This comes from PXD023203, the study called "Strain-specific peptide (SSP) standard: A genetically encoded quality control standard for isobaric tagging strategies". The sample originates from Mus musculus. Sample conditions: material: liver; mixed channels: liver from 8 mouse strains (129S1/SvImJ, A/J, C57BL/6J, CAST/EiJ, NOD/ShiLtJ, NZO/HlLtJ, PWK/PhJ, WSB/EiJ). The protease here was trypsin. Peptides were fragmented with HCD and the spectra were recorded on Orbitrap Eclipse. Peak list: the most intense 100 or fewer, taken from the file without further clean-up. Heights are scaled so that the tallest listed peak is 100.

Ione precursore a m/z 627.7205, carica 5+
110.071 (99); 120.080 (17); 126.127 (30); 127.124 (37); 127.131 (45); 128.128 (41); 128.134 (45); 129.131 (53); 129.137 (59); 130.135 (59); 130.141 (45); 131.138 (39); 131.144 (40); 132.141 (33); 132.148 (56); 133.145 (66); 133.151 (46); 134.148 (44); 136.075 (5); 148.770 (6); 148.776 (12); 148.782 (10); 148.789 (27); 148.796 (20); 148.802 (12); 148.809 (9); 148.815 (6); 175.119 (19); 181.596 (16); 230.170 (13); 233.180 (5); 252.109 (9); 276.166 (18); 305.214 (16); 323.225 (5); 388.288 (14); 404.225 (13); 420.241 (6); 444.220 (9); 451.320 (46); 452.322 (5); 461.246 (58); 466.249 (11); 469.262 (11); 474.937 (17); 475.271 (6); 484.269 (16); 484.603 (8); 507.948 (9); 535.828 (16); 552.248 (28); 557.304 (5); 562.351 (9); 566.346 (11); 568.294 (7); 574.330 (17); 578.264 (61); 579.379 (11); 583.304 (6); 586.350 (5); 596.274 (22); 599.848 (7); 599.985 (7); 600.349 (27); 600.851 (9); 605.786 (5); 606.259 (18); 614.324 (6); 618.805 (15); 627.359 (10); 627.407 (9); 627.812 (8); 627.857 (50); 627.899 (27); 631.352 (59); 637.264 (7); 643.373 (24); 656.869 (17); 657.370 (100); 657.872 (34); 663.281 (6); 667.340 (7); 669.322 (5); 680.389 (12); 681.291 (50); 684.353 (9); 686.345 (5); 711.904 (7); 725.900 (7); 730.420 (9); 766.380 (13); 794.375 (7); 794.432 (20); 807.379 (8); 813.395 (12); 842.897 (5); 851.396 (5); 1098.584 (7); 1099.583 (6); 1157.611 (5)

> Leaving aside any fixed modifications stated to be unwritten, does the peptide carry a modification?
Yes, the peptide is modified: a TMTpro tag on the N-terminus, a TMTpro tag on K1 and a TMTpro tag on K19.

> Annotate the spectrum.
immonium H (110.07) | immonium F (120.08) | tag reporter (126.13) | tag reporter (127.12) | tag reporter (127.13) | tag reporter (128.13) | tag reporter (128.13) | tag reporter (129.13) | tag reporter (129.14) | tag reporter (130.14) | tag reporter (130.14) | tag reporter (131.14) | tag reporter (131.14) | tag reporter (132.14) | tag reporter (132.15) | tag reporter (133.15) | tag reporter (133.15) | tag reporter (134.15) | intact tag (305.21) | y1+ (451.32) | y1+ 13C (452.32) | y5++ (466.25) | b7+++ (484.27) | b7+++ 13C (484.60) | b8+++ (507.95) | b4++ (535.83) | y2+ (566.35) | y7++ (568.29) | b10+++ (599.99) | b5++ (600.35) | b5++ 13C (600.85) | b6++ (657.37) | b6++ 13C (657.87) | b12+++ (667.34) | y9++ (669.32) | y3+ (680.39) | b13+++ (686.35) | b7++ (725.90) | y4+ (794.43) | y11++ (807.38) | y12++ (842.90)

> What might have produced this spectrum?
[+304.2071]-K[+304.2071]FGEENHAFESDGFHNNDK[+304.2071]
ID confidence: 0.99

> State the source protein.
Bile salt export pump (Abcb11, Q9QY30), residues 12 to 30.

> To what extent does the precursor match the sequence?
The calculated value is m/z 627.7208, and the resulting error is -0.4 ppm.

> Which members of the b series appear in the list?
b4, b5, b6, b7, b8, b10, b12 and b13.

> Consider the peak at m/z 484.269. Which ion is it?
The ion b7+++ gives the peak at m/z 484.269; it corresponds to the first 7 residues (KFGEENH), charge 3+.